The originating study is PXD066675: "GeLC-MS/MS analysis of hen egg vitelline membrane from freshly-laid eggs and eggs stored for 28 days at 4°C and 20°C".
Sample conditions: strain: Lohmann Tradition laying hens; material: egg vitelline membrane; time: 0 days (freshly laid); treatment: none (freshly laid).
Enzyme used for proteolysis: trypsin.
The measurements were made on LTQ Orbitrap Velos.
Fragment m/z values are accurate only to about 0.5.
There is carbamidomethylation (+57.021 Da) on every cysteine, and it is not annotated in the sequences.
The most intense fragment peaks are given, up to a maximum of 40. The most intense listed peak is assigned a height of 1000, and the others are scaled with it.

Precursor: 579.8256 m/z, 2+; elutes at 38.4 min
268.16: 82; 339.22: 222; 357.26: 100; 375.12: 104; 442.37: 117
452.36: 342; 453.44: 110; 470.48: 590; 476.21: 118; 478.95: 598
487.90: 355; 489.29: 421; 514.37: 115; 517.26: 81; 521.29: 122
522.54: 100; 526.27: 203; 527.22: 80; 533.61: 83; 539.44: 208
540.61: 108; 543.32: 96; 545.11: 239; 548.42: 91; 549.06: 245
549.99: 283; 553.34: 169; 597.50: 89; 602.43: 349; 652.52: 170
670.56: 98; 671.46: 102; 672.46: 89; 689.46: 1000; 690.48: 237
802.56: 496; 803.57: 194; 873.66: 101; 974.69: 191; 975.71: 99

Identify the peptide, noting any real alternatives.
LATALSLNNNK
Estimated probability: 99%

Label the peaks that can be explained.
489.29 (y4), 602.43 (y5), 689.46 (y6), 802.56 (y7), 873.66 (y8), 974.69 (y9), 487.90 (y9^2), 357.26 (b4), 470.48 (b5), 670.56 (b7), 671.46 (y6-18), 339.22 (b4-18), 452.36 (b5-18), 539.44 (b6-18), 652.52 (b7-18), 442.37 (a5), 453.44 (b5-18 iso1), 690.48 (y6 iso1), 803.57 (y7 iso1), 975.71 (y9 iso1)